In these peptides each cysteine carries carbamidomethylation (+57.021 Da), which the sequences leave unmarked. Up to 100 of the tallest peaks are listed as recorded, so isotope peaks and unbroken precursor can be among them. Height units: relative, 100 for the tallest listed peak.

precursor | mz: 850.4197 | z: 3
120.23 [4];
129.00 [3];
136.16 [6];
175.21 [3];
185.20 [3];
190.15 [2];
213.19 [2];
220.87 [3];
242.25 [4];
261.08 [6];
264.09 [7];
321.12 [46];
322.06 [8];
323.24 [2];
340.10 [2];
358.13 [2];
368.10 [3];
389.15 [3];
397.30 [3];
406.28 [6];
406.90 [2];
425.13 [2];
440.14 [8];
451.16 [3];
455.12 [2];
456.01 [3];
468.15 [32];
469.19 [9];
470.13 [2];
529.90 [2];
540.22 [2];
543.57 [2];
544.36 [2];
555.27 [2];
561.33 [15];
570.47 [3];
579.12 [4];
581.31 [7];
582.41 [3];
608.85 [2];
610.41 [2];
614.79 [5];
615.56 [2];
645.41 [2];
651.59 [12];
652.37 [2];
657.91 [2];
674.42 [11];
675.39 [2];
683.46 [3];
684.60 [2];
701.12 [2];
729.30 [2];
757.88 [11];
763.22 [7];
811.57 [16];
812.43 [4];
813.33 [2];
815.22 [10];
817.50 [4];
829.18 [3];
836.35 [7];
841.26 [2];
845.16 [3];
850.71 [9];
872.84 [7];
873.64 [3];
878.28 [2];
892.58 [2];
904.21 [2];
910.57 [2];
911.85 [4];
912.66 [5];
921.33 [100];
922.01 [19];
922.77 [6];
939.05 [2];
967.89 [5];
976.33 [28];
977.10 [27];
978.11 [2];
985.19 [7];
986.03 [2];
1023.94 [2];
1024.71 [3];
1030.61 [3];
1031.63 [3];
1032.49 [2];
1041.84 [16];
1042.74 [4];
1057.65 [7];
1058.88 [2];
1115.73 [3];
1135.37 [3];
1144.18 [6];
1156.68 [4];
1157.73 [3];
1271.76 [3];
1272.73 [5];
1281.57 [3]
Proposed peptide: (+43.01)-GYGFIQPDDGGKDVFVHISAVER
Confidence: probable, 90%
Mass error: +1.0 ppm | Matched intensity: 57% | Backbone bonds with an ion: 14 of 22 | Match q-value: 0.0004 | Measured neutral mass: 2548.237 Da
Annotation:
921.33 y17++ or b8
321.12 b3
468.15 b4
976.33 y18-H2O++ or y18-NH3++
811.57 y7 or b15-H2O++
1041.84 y19++
561.33 y5
757.88 y14++
674.42 y6
815.22 y15++
469.19 b4 isotope
440.14 a4
985.19 y18++
581.31 b5
1057.65 y9
264.09 b2
136.16 imm Y
406.28 y7++
120.23 imm F
1156.68 y10
582.41 b5 isotope
175.21 y1
1271.76 y11
675.39 y6 isotope
892.58 y8-H2O
910.57 y8

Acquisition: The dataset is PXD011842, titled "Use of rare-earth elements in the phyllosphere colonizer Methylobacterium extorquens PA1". Organism(s): Methylorubrum extorquens PA1. Digested with trypsin. How were the spectra acquired? On Orbitrap Fusion, using HCD. Fragments were measured at unit resolution, so match them within 0.5 m/z.